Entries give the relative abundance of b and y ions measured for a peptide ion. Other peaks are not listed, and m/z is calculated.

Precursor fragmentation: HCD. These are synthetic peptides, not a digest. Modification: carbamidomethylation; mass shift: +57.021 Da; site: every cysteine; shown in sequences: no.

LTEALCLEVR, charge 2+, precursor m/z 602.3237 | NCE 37
175.12: 31% y1, 215.14: 27% b2, 274.19: 50% y2, 338.68: 5% y5^2
344.18: 6% b3, 395.22: 3% y6^2, 403.23: 17% y3, 415.22: 8% b4
516.31: 29% y4, 676.34: 93% y5, 789.43: 68% y6, 860.47: 100% y7
989.51: 98% y8, 1090.56: 37% y9

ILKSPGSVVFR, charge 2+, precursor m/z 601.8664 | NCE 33
175.12: 13% y1, 227.18: 10% b2, 355.27: 5% b3, 381.22: 8% y7^2
442.30: 19% b4, 488.78: 29% y9^2, 664.38: 6% y6, 761.43: 100% y7
848.46: 90% y8, 976.56: 34% y9

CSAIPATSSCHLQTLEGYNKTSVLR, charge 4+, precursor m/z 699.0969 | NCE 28
175.12: 4% y1, 248.07: 9% b2, 319.11: 46% b3, 432.19: 7% b4
519.29: 5% y9^2, 575.35: 4% y5, 732.04: 5% y19^3, 755.71: 6% y20^3
788.07: 100% y21^3, 811.45: 5% y14^2, 817.49: 3% y7, 825.76: 3% y22^3
959.99: 2% y16^2, 1003.51: 4% y17^2, 1037.57: 5% y9, 1047.03: 4% y18^2
1097.55: 6% y19^2, 1133.07: 3% y20^2, 1166.62: 2% y10, 1181.59: 4% y21^2

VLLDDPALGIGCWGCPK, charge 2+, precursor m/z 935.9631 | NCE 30
147.11: 3% y1, 213.16: 85% b2, 244.17: 27% y2, 326.24: 9% b3
404.20: 12% y3, 441.27: 9% b4, 461.22: 23% y4, 556.30: 13% b5
647.30: 21% y5, 658.32: 18% y12^2, 724.39: 12% b7, 807.33: 12% y6
837.47: 6% b8, 864.35: 71% y7, 894.49: 5% b9, 977.43: 21% y8
1007.58: 2% b10, 1034.45: 100% y9, 1147.54: 30% y10, 1218.58: 13% y11
1315.63: 64% y12, 1430.66: 8% y13, 1545.68: 8% y14, 1658.77: 3% y15

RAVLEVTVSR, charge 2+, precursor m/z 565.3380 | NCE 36
175.12: 100% y1, 228.15: 3% b2, 262.15: 12% y2, 327.21: 8% b3
361.22: 5% y3, 385.23: 13% b7^2, 440.30: 9% b4, 462.27: 13% y4
561.34: 43% y5, 569.34: 59% b5, 668.41: 33% b6, 690.38: 28% y6
769.46: 41% b7, 803.46: 42% y7, 868.53: 28% b8, 902.53: 40% y8
955.56: 27% b9, 973.57: 77% y9

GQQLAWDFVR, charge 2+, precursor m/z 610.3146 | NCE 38
175.12: 38% y1, 186.09: 57% b2, 274.19: 9% y2, 314.15: 32% b3
361.68: 1% y5^2, 421.26: 74% y3, 427.23: 4% b4, 498.27: 1% b5
536.28: 37% y4, 722.36: 60% y5, 793.40: 100% y6, 906.48: 54% y7
1034.54: 33% y8

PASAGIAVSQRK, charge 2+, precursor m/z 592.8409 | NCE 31
147.11: 17% y1, 169.10: 45% b2, 256.13: 33% b3, 327.17: 18% b4
384.19: 27% b5, 465.28: 6% y9^2, 497.27: 18% b6, 508.80: 45% y10^2
518.30: 38% y4, 519.79: 12% b11^2, 544.31: 25% y11^2, 568.31: 14% b7
617.37: 31% y5, 667.38: 4% b8, 688.41: 100% y6, 801.49: 30% y7
858.52: 95% y8, 929.55: 29% y9, 1016.58: 99% y10, 1087.62: 28% y11

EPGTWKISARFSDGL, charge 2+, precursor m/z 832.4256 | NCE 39
132.10: 14% y1, 227.10: 9% b2, 538.25: 8% y5, 694.35: 8% y6
765.39: 24% y7, 852.42: 100% y8, 965.51: 100% y9, 1093.60: 71% y10
1279.68: 26% y11, 1380.73: 5% y12, 1437.75: 10% y13